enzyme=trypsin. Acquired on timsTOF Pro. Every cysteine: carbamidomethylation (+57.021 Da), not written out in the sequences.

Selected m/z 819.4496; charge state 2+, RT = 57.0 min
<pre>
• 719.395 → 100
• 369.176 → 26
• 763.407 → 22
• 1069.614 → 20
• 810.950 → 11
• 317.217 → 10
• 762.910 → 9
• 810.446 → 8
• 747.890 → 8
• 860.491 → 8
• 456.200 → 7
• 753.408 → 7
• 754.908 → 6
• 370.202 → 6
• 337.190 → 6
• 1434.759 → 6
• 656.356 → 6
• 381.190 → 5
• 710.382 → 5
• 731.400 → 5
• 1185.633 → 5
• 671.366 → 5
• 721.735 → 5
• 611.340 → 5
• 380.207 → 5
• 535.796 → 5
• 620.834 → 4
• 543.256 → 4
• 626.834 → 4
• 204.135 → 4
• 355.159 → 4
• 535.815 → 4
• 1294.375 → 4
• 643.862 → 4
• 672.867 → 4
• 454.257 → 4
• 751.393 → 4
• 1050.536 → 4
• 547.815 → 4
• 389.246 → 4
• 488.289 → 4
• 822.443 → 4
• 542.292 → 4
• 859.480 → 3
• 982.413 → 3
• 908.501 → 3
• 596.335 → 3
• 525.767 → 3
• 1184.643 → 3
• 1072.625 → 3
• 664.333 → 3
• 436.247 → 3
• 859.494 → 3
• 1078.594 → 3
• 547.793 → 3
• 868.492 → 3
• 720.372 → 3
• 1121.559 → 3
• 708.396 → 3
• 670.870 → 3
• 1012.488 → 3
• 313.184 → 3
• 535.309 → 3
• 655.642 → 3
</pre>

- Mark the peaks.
  204.135,y2
317.217,y3
337.190,b4-H2O
369.176,internal-PGVD
436.247,b5-H2O
454.257,b5
535.309,y10(2+)
670.870,y13(2+)
710.382,y14-H2O(2+)
719.395,y14(2+)
731.400,y7
762.910,y15(2+)
810.446,p-H2O(2+)
810.950,p-NH3(2+)
859.494,y8
1069.614,y10
1184.643,y11
1434.759,b14

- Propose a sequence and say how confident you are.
  LSPGVDPLKDVEALGK
Estimated confidence: almost certain
Alternatives: none